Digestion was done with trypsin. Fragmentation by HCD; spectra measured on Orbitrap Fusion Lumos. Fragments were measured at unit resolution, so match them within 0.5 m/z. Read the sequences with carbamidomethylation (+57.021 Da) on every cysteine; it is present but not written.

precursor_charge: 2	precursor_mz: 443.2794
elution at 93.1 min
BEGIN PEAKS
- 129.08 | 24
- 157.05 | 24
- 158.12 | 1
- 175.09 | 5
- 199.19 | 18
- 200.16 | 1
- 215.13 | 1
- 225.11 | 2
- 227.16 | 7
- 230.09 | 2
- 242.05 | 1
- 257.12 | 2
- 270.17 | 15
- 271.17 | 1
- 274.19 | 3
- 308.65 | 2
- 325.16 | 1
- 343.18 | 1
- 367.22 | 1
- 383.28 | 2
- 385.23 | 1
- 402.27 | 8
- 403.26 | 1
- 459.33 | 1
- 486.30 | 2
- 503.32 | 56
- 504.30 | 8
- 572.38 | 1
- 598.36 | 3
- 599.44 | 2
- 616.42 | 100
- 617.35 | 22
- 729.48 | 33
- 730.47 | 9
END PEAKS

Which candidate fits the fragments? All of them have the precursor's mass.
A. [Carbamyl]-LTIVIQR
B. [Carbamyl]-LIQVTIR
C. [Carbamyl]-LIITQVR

Selected: C, [Carbamyl]-LIITQVR.

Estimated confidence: 85%
What each peak is: a1 (129.08), b1 (157.05), y1 (175.09), y2-NH3 (257.12), b2 (270.17), y2 (274.19), y3 (402.27), y3 M+1 (403.26), y4 (503.32), y4 M+1 (504.30), y5-H2O (598.36), y5 (616.42), y5 M+1 (617.35), y6 (729.48), y6 M+1 (730.47)